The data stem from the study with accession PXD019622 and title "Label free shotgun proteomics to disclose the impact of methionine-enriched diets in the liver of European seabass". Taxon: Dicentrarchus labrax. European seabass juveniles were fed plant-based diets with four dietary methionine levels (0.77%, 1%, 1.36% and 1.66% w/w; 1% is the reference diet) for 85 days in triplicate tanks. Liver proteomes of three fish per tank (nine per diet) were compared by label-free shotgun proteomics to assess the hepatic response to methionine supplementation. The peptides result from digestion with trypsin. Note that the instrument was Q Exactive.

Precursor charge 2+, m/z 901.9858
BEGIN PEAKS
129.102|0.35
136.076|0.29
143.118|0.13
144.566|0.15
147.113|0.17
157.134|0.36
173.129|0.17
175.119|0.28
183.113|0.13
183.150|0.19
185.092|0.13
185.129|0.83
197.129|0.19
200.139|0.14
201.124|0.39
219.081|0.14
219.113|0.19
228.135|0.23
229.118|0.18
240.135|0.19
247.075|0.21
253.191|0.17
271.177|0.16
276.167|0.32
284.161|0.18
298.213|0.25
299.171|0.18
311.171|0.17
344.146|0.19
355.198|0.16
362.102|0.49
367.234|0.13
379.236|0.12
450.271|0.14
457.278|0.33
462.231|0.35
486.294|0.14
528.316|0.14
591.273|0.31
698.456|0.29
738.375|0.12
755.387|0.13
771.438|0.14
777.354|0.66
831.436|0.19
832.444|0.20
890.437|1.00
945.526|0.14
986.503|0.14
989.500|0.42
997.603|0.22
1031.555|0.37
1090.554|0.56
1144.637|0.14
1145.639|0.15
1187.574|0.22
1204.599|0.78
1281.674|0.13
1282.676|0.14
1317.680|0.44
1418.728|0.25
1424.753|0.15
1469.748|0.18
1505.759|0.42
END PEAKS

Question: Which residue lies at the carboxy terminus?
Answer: Arginine, written R.

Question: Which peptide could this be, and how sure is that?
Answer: {"ALLSTLNTVLWEGETR": "99%"}

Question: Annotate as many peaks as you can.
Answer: 175.119 is y1+; 276.167 is y2+; 462.231 is y4+; 591.273 is y5+; 777.354 is y6+; 890.437 is y7+; 989.500 is y8+; 1090.554 is y9+; 1204.599 is y10+; 1317.680 is y11+; 1418.728 is y12+; 1505.759 is y13+; 185.129 is b2+; 298.213 is b3+; 486.294 is b5+; 1187.574 is y10-NH3+; 367.234 is b4-H2O+; 157.134 is a2+; 173.129 is int(LS-CO); 183.113 is int(LS-H2O); 200.139 is int(LN-CO); 201.124 is int(LS); 228.135 is int(LN)

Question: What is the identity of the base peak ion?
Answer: What appears at m/z 890.437 is y7+, namely the last 7 residues (LWEGETR), charge 1+.

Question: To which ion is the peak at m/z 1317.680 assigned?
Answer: The ion y11+ accounts for m/z 1317.680: the last 11 residues (LNTVLWEGETR), charge 1+.

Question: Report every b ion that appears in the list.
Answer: b2, b3 and b5.

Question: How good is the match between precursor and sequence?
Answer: m/z (calc) = 901.9860; error = -0.2 ppm.